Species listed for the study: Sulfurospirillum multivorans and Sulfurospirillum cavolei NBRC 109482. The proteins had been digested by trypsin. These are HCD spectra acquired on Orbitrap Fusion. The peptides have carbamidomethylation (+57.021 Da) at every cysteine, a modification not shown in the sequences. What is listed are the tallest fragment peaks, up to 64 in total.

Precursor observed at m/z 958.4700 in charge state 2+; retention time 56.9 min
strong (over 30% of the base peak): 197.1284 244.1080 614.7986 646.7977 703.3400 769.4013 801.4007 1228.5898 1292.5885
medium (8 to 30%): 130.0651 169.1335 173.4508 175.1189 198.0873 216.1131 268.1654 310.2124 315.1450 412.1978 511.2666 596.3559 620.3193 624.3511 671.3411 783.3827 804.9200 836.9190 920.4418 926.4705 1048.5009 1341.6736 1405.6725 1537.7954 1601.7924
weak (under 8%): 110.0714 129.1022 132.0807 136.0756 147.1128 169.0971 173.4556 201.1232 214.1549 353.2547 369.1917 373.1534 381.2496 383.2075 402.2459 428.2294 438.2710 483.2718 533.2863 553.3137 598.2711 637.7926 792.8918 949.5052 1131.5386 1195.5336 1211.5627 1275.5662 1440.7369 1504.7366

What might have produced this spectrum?
#1 GWAPVLPM(ox)QHYSMGGIR | 0.99

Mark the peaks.
y11-64: 1228.5898
y11: 1292.5885
y11^2: 646.7977
y14^2: 801.4007
y14-64^2: 769.4013
y12^2: 703.3400
PV internal: 197.1284
b2: 244.1080
y11-64^2: 614.7986
PVL internal: 310.2124
b6: 624.3511
y15^2: 836.9190
b3: 315.1450
y12-64^2: 671.3411
PV-28 internal: 169.1335
y8: 920.4418
b5: 511.2666
precursor-64^2: 926.4705
a6: 596.3559
y7: 783.3827
APV internal: 268.1654
y6: 620.3193
y14-64: 1537.7954
y14: 1601.7924
y12: 1405.6725
y12-64: 1341.6736
y15-64^2: 804.9200
y1: 175.1189
b4: 412.1978
y9: 1048.5009
a2: 216.1131
y4: 402.2459
a5: 483.2718
APVL internal: 381.2496
y10-64: 1131.5386
y10: 1195.5336
AP internal: 169.0971
immonium Y: 136.0756
y10^2: 598.2711
y11-17: 1275.5662
y5: 533.2863
y11-18^2: 637.7926
y14-17^2: 792.8918
y13: 1504.7366
y13-64: 1440.7369
PM(ox)Q internal: 373.1534
immonium H: 110.0714